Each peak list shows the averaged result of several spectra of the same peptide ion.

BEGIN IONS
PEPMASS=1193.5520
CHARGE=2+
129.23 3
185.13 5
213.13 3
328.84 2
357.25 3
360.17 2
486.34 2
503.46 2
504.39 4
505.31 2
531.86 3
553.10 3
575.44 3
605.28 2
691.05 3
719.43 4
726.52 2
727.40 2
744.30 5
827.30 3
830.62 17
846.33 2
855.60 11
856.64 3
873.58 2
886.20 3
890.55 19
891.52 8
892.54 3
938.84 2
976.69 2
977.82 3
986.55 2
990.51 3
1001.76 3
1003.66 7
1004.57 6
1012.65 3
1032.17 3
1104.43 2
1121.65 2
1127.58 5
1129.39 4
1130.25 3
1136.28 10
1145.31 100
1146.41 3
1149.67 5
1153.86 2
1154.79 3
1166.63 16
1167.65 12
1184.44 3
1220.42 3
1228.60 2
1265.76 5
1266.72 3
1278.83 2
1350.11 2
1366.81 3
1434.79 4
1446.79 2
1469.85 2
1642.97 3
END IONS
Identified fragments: y4 (504.39) | y5 (575.44) | y7 (719.43) | y9 (890.55) | y10 (1003.66) | y11 (1166.63) | y12 (1265.76) | y13 (1366.81) | y15 (1642.97) | b2 (213.13) | b8 (891.52) | b10 (1121.65) | y1-H2O (129.23) | y3-H2O (357.25) | y4-H2O (486.34) | y10-NH3 (986.55) | y11-NH3 (1149.67) | b7-H2O (726.52) | b8 isotope (892.54) | y10 isotope (1004.57) | y11 isotope (1167.65) | y12 isotope (1266.72)
Rank 1: VIGTEDEM[+15.9949]ETVYLGNGSAEEVK
ID confidence: 0.99
Monoisotopic mass: 2385.0894 Da
Share of listed intensity explained: 32%
Bonds covered: 11 of 21
Order not shown by the fragments: V1-I2, G3-E7, G14-N15, G16-S17, E19-K22

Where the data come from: The sample analysed here came from Zea mays. Which fragmentation method? HCD. Fragment m/z values are accurate only to about 0.5.